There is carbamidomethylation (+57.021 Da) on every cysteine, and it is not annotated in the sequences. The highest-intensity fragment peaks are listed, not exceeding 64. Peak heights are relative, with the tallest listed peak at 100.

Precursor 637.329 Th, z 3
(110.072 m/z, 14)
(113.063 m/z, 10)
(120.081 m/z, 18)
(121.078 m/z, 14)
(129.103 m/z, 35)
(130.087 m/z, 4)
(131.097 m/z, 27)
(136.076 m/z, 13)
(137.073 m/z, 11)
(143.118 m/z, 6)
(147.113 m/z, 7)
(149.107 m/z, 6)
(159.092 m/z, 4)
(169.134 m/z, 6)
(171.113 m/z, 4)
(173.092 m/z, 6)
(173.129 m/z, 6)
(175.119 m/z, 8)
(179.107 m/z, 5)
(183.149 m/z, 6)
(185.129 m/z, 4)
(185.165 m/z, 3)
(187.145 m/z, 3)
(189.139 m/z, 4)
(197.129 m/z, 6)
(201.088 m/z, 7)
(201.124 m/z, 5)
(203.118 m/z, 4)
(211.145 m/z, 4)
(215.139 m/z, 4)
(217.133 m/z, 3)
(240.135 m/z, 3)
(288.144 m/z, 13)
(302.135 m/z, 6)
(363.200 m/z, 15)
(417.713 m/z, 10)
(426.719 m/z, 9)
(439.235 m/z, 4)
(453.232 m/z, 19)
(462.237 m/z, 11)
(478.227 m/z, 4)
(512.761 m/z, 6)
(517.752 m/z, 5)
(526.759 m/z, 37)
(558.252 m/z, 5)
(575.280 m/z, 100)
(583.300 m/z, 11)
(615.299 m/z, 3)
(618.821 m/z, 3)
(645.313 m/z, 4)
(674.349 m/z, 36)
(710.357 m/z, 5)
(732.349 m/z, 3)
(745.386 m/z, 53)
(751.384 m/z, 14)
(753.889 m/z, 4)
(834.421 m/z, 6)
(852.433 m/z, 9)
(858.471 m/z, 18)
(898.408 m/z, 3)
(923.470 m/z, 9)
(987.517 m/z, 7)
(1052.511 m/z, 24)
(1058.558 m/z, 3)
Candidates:
#1 M[Oxidation]GKFTGITAELAVPDSTR (confident)
Chemical formula: C82H136N22O28S; Monoisotopic mass: 1908.9615 Da; Share of listed intensity explained: 69%; Cleavages seen: 10 of 17; From protein: DEAD-box ATP-dependent RNA helicase 38 (RH38, Q93ZG7); Protein's organism: Arabidopsis thaliana; Order taken from the database: M1-I7, S16-T17
What each peak is: 175.12 (y1); 363.20 (y3); 478.23 (y4); 575.28 (y5); 288.14 (y5++); 674.35 (y6); 745.39 (y7); 858.47 (y8); 987.52 (y9); 1058.56 (y10); 751.38 (b7); 852.43 (b8); 426.72 (b8++); 923.47 (b9); 462.24 (b9++); 1052.51 (b10); 526.76 (b10++); 583.30 (b11++); 618.82 (b12++); 558.25 (y5-NH3); 834.42 (b8-H2O); 417.71 (b8-H2O++); 453.23 (b9-H2O++); 517.75 (b10-H2O++); 143.12 (internal-GI-CO); 169.13 (internal-VP-CO); 171.11 (internal-GI); 173.09 (internal-TA); 185.13 (internal-LA); 187.15 (internal-IT-CO); 197.13 (internal-VP); 201.09 (internal-AE); 215.14 (internal-IT); 302.14 (internal-TAE); 120.08 (immonium F)

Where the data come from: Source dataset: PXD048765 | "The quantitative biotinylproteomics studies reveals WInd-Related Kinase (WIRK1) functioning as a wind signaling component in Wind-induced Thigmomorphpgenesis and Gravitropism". Material from Arabidopsis thaliana was analysed. Conditions of this sample: material: aerial parts; treatment: wind 4 m/s for 5 min; genotype: MKK2-TurboID transgenic. Spectra were acquired on Orbitrap Fusion Lumos.